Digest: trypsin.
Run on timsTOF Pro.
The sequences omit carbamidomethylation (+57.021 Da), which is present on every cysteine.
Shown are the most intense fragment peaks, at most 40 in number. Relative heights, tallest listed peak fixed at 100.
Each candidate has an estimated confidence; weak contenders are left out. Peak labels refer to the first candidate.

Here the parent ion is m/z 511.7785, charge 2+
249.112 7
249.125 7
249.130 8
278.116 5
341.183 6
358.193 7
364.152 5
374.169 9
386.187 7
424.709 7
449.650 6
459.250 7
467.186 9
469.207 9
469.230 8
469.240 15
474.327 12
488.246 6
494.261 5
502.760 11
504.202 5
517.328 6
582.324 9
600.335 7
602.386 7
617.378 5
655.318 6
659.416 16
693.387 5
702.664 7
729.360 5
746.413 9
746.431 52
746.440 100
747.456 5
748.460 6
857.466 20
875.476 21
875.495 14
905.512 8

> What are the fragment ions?
y4 474.327
y5 +Q 602.386
y6 +G 659.416
y7 +S 746.440
y8 +E 875.476
b3 +FES 364.152
y8-18 857.466
a2 249.125
SGQT internal 374.169

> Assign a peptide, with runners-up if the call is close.
FESGQTILK
Estimated confidence: 0.99

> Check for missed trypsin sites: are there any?
The peptide contains none.